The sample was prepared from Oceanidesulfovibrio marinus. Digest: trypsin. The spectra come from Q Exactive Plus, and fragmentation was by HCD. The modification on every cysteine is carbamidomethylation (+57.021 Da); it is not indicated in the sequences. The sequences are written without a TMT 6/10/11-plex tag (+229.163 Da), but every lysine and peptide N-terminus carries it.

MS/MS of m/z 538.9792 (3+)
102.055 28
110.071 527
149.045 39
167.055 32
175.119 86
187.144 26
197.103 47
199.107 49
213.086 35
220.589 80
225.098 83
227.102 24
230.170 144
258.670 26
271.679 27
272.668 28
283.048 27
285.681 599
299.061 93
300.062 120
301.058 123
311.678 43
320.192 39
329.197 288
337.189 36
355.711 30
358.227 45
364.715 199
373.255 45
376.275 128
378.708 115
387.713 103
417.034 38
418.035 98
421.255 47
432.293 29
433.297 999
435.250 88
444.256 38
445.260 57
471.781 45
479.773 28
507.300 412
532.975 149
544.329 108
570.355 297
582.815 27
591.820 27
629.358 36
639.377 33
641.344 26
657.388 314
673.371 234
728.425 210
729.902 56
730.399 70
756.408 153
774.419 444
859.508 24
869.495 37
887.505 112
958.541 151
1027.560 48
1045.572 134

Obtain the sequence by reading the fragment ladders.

Charge 3+ and m/z 538.9792 put the neutral mass of the precursor at 1613.916 Da.

For the y series, read from the C-terminus and start from water plus a proton (19.018):
y1 376.275: +357.257 = K(+229.16)
y2 433.297: +57.022 = G
y3 570.355: +137.058 = H
y4 657.388: +87.033 = S
y5 728.425: +71.037 = A
How far from the last y ion to MH+? 886.50 = unidentified residues

b series, read from the N-terminus, starting from a proton (1.007):
b1 358.227: +357.220 = Q with the terminal +229.16
b2 445.260: +87.033 = S
b3 544.329: +99.069 = V
b4 673.371: +129.042 = E
b5 774.419: +101.048 = T
b6 887.505: +113.086 = L/I
b7 958.541: +71.036 = A
b8 1045.572: +87.031 = S
Mass difference, last b ion to MH+ minus H2O: 551.34 = unidentified residues

QSVETIASHGK, calculated mass 1613.914 Da, is the peptide that was matched. The masses do not tell L from I, so that choice is not read from the ladders.

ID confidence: high, 99%
Fragment ions: immonium E 102.055, immonium H 110.071, internal SH-CO 197.103, internal SH 225.098, tag ion 230.170, y3^2 285.681, y4-H2O^2 320.192, y4^2 329.197, y5-H2O^2 355.711, b1 358.227, y5^2 364.715, y1 376.275, y6^2 421.255, y2 433.297, b2 445.260, y7^2 471.781, precursor-H2O^3 532.975, b3 544.329, y3 570.355, b9-H2O^2 582.815, b9^2 591.820, y10^2 629.358, y4-H2O 639.377, y4 657.388, b4 673.371, y5 728.425, b5-H2O 756.408, b5 774.419, a6 859.508, b6-H2O 869.495, b6 887.505, b7 958.541, b8-H2O 1027.560, b8 1045.572